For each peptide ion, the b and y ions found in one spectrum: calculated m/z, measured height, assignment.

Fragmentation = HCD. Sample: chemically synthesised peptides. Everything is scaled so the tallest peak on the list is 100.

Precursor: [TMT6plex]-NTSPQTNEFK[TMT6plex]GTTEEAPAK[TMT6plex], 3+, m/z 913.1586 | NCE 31
[272.686]=1 (y(3)++)
[344.213]=30 (b(1))
[376.276]=34 (y(1))
[445.261]=32 (b(2))
[447.313]=4 (y(2))
[532.293]=64 (b(3))
[544.366]=100 (y(3))
[615.403]=51 (y(4))
[744.445]=26 (y(5))
[745.435]=28 (y(10)++)
[757.404]=14 (b(5))
[803.435]=55 (b(10)++)
[818.969]=39 (y(11)++)
[831.946]=20 (b(11)++)
[858.452]=11 (b(6))
[873.488]=21 (y(6))
[882.470]=26 (b(12)++)
[883.490]=21 (y(12)++)
[932.994]=14 (b(13)++)
[940.512]=12 (y(13)++)
[972.495]=9 (b(7))
[974.536]=24 (y(7))
[991.036]=13 (y(14)++)
[997.515]=31 (b(14)++)
[1055.065]=3 (y(15)++)
[1062.036]=62 (b(15)++)
[1075.583]=14 (y(8))
[1097.555]=62 (b(16)++)
[1101.537]=23 (b(8))
[1103.591]=86 (y(16)++)
[1132.605]=44 (y(9))
[1146.081]=3 (b(17)++)
[1147.107]=32 (y(17)++)
[1181.600]=10 (b(18)++)
[1197.631]=25 (y(18)++)
[1248.606]=10 (b(9))

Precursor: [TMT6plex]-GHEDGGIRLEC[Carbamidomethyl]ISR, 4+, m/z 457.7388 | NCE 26
[175.119]=6 (y(1))
[212.629]=37 (b(2)++)
[262.151]=6 (y(2))
[268.136]=2 (y(4)++)
[277.150]=28 (b(3)++)
[287.192]=5 (b(1))
[334.664]=54 (b(4)++)
[351.188]=3 (b(8)+++)
[363.174]=6 (b(5)++)
[375.235]=6 (y(3))
[387.545]=1 (y(10)+++)
[391.685]=4 (b(6)++)
[424.251]=63 (b(2))
[425.887]=1 (y(11)+++)
[431.896]=4 (b(10)+++)
[448.227]=2 (b(7)++)
[467.250]=10 (y(7)++)
[468.902]=1 (y(12)+++)
[485.240]=4 (b(11)+++)
[514.588]=2 (y(13)+++)
[523.792]=6 (y(8)++)
[535.266]=13 (y(4))
[551.945]=2 (b(13)+++)
[552.303]=15 (y(9)++)
[553.293]=3 (b(3))
[580.814]=100 (y(10)++)
[638.327]=99 (y(11)++)
[647.341]=2 (b(10)++)
[664.308]=4 (y(5))
[702.849]=35 (y(12)++)
[727.356]=6 (b(11)++)
[777.392]=3 (y(6))
[783.898]=1 (b(12)++)

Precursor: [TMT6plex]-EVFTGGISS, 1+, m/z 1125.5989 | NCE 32
[193.082]=1 (y(2))
[359.213]=69 (b(1))
[458.281]=82 (b(2))
[521.257]=1 (y(6))
[605.350]=82 (b(3))
[668.325]=2 (y(7))
[706.397]=54 (b(4))
[763.419]=34 (b(5))
[767.393]=1 (y(8))
[820.440]=100 (b(6))
[933.524]=61 (b(7))
[1020.556]=27 (b(8))

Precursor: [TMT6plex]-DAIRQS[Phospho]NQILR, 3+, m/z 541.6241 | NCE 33
[175.119]=100 (y(1))
[288.203]=18 (y(2))
[343.213]=38 (b(4)++)
[345.197]=30 (b(1))
[401.287]=14 (y(3))
[407.243]=10 (b(5)++)
[416.234]=27 (b(2))
[529.318]=24 (b(3))
[547.763]=3 (b(7)++)
[611.793]=17 (b(8)++)
[639.838]=5 (y(10)++)
[643.389]=27 (y(5))
[724.877]=10 (b(10)++)

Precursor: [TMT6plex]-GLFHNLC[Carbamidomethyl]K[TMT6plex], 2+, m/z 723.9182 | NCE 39
[287.192]=67 (b(1))
[342.705]=5 (b(4)++)
[376.276]=63 (y(1))
[399.727]=9 (b(5)++)
[400.276]=100 (b(2))
[450.750]=7 (y(5)++)
[536.306]=69 (y(2))
[547.344]=82 (b(3))
[649.390]=50 (y(3))
[684.403]=44 (b(4))
[763.433]=74 (y(4))
[798.446]=60 (b(5))
[900.492]=37 (y(5))
[911.530]=19 (b(6))
[1047.561]=16 (y(6))
[1071.561]=6 (b(7))

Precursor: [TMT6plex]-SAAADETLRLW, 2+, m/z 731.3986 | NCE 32
[205.097]=8 (y(1))
[317.202]=21 (b(1))
[318.181]=9 (y(2))
[388.239]=18 (b(2))
[459.276]=19 (b(3))
[474.282]=5 (y(3))
[530.314]=16 (b(4))
[572.812]=98 (b(9)++)
[587.366]=8 (y(4))
[629.354]=32 (b(10)++)
[645.341]=100 (b(5))
[688.414]=27 (y(5))
[774.383]=44 (b(6))
[817.457]=94 (y(6))
[875.431]=37 (b(7))
[932.484]=12 (y(7))
[988.515]=14 (b(8))
[1003.521]=18 (y(8))
[1074.558]=23 (y(9))
[1145.595]=27 (y(10))

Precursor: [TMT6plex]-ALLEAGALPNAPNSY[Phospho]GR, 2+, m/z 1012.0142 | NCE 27
[175.119]=2 (y(1))
[232.140]=5 (y(2))
[301.207]=16 (b(1))
[414.291]=19 (b(2))
[527.375]=22 (b(3))
[562.202]=3 (y(4))
[656.418]=31 (b(4))
[676.245]=2 (y(5))
[727.455]=20 (b(5))
[773.298]=27 (y(6))
[784.477]=12 (b(6))
[844.335]=11 (y(7))
[855.514]=40 (b(7))
[968.598]=100 (b(8))
[1055.431]=97 (y(9))
[1168.515]=14 (y(10))
[1179.693]=7 (b(10))
[1239.552]=3 (y(11))
[1250.731]=15 (b(11))
[1296.573]=13 (y(12))
[1367.610]=14 (y(13))
[1496.653]=5 (y(14))
[1609.737]=4 (y(15))
[1722.821]=3 (y(16))

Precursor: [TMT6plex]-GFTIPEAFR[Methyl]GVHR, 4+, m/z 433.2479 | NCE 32
[175.119]=15 (y(1))
[287.192]=4 (b(1))
[312.178]=1 (y(2))
[361.533]=20 (y(9)+++)
[393.230]=1 (y(6)++)
[428.749]=21 (y(7)++)
[434.260]=19 (b(2))
[468.268]=4 (y(4))
[493.270]=28 (y(8)++)
[535.308]=63 (b(3))
[541.796]=100 (y(9)++)
[598.338]=1 (y(10)++)
[648.392]=7 (b(4))

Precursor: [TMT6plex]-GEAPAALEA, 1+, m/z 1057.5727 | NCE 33
[219.098]=1 (y(2))
[287.192]=8 (b(1))
[332.182]=2 (y(3))
[403.219]=1 (y(4))
[416.234]=74 (b(2))
[487.271]=100 (b(3))
[571.309]=18 (y(6))
[584.324]=15 (b(4))
[642.346]=4 (y(7))
[655.361]=52 (b(5))
[726.398]=78 (b(6))
[839.482]=41 (b(7))
[968.525]=33 (b(8))

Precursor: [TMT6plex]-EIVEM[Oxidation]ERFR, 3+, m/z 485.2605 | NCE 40
[175.119]=35 (y(1))
[239.648]=22 (y(3)++)
[304.169]=16 (y(4)++)
[322.187]=21 (y(2))
[359.213]=71 (b(1))
[377.687]=3 (y(5)++)
[472.297]=100 (b(2))
[478.288]=4 (y(3))
[548.284]=2 (y(8)++)
[566.797]=1 (b(7)++)
[571.365]=38 (b(3))
[607.331]=2 (y(4))
[700.408]=17 (b(4))

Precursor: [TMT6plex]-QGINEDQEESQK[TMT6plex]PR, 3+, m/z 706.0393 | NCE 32
[175.119]=3 (y(1))
[272.172]=13 (y(2))
[315.218]=3 (y(3)++)
[358.229]=19 (b(1))
[379.248]=4 (y(4)++)
[415.250]=5 (b(2))
[422.764]=31 (y(5)++)
[487.285]=25 (y(6)++)
[528.334]=17 (b(3))
[551.806]=4 (y(7)++)
[615.836]=100 (y(8)++)
[629.430]=3 (y(3))
[642.377]=10 (b(4))
[673.349]=15 (y(9)++)
[737.870]=5 (y(10)++)
[757.488]=3 (y(4))
[771.420]=13 (b(5))
[794.892]=10 (y(11)++)
[844.520]=6 (y(5))
[851.434]=4 (y(12)++)
[879.945]=36 (y(13)++)
[886.447]=59 (b(6))
[922.973]=29 (b(12)++)
[971.500]=18 (b(13)++)
[973.563]=7 (y(6))
[1014.505]=6 (b(7))
[1102.605]=5 (y(7))
[1143.548]=11 (b(8))
[1230.664]=4 (y(8))
[1272.591]=8 (b(9))
[1359.623]=2 (b(10))
[1487.681]=2 (b(11))